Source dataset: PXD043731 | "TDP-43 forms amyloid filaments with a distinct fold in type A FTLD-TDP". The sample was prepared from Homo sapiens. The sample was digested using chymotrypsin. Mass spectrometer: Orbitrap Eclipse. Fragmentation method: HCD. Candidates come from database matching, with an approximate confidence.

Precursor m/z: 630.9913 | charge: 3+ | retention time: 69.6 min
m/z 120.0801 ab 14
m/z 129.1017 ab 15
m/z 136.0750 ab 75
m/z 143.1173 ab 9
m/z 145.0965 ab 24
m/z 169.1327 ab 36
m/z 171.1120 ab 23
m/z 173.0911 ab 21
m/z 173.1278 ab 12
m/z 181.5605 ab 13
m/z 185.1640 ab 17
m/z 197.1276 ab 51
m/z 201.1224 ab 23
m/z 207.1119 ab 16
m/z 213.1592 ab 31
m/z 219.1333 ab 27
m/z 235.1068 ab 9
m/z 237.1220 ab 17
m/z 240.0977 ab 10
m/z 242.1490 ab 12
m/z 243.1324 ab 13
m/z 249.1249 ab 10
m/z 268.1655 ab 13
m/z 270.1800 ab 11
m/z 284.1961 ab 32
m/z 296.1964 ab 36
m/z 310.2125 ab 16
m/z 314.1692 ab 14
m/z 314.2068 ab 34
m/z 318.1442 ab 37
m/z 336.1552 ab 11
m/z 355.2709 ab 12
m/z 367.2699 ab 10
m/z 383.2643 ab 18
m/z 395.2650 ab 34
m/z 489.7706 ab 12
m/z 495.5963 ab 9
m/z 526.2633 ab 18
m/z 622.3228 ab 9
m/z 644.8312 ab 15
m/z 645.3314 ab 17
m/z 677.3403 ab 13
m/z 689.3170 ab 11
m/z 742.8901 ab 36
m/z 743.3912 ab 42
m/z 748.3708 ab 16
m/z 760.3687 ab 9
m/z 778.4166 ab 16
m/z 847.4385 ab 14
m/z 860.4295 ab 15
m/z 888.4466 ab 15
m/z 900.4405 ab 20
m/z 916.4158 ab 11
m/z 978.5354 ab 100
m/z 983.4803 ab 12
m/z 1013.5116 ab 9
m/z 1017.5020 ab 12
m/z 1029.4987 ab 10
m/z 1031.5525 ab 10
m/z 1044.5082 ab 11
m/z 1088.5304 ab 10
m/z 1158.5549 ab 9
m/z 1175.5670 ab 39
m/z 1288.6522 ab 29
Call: ATYAPVISAEKAYHEQL
Confidence: 0.99
Molecular formula: C86H131N21O27
Backbone bonds with an ion: 11 of 16
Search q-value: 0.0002
Order not shown by the fragments: A1-T2, P5-V6, H14-L17
Peak assignments: y4 (526.26); y5 (689.32); y6 (760.37); y7 (888.45); y8 (1017.50); y9 (1088.53); y10 (1175.57); y11 (1288.65); y11(2+) (644.83); y13(2+) (742.89); y14(2+) (778.42); b2 (173.09); b3 (336.16); y2-H2O (242.15); y2-NH3 (243.13); y10-NH3 (1158.55); b3-H2O (318.14); a2 (145.10); int(APV) (268.17); int(PVI) (310.21); Imm-Y (136.08); y11(2+) M+1 (645.33); y13(2+) M+1 (743.39)